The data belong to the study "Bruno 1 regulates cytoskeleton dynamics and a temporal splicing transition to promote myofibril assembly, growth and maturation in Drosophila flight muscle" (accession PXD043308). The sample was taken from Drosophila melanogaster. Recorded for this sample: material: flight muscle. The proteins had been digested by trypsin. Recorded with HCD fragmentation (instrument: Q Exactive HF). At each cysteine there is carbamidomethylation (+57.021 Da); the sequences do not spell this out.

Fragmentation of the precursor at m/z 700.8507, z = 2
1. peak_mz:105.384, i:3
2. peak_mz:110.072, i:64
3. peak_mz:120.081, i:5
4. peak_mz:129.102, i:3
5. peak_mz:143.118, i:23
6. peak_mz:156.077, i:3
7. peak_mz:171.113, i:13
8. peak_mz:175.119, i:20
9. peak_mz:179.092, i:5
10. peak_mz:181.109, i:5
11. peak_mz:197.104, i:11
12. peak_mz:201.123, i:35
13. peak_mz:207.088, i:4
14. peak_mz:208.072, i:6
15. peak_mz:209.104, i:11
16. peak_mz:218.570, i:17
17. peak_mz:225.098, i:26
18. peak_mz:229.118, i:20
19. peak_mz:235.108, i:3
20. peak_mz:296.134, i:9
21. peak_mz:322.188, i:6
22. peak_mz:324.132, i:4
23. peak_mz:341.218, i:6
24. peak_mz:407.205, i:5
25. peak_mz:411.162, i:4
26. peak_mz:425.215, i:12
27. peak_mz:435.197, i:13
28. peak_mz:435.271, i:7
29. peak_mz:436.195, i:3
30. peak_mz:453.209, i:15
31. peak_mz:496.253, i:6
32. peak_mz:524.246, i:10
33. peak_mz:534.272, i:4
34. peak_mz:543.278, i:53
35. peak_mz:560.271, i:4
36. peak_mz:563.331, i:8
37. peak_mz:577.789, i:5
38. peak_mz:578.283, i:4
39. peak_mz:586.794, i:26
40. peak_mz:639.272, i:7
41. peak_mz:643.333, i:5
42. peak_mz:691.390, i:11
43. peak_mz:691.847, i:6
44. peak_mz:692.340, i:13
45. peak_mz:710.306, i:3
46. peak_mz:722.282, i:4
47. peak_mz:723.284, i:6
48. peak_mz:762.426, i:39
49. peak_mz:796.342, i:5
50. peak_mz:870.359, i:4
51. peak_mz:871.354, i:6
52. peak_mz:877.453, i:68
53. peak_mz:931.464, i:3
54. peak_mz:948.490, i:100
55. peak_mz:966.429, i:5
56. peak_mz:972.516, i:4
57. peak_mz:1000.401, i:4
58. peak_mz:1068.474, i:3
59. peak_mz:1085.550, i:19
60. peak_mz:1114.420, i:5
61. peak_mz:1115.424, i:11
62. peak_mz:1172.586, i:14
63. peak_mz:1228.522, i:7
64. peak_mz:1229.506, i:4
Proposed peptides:
  DLSHADAQQLFR | very strong
Chemical formula: C60H93N19O20; Error: +1.7 ppm; Cleavages seen: 11 of 11; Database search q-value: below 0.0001; Neutral mass: 1399.687 Da; Order taken from the database: none
Peak annotations: 110.072 Imm-H, 120.081 Imm-F, 175.119 y1, 181.109 int. HA-28, 197.104 int. SH-28, 201.123 a2, 207.088 int. SH-18, 209.104 int. HA, 225.098 int. SH, 229.118 b2, 296.134 int. SHA, 322.188 y2, 324.132 int. HAD, 411.162 int. SHAD, 425.215 a4, 435.197 b4-18, 435.271 y3, 453.209 b4, 496.253 a5, 524.246 b5, 534.272 y9-18^2, 543.278 y9^2, 563.331 y4, 577.789 y10-18^2, 578.283 y10-17^2, 586.794 y10^2, 639.272 b6, 643.333 y11^2, 691.390 y5, 691.847 prec-18^2, 692.340 prec-17^2, 710.306 b7, 762.426 y6, 877.453 y7, 931.464 y8-17, 948.490 y8, 966.429 b9, 1085.550 y9, 1172.586 y10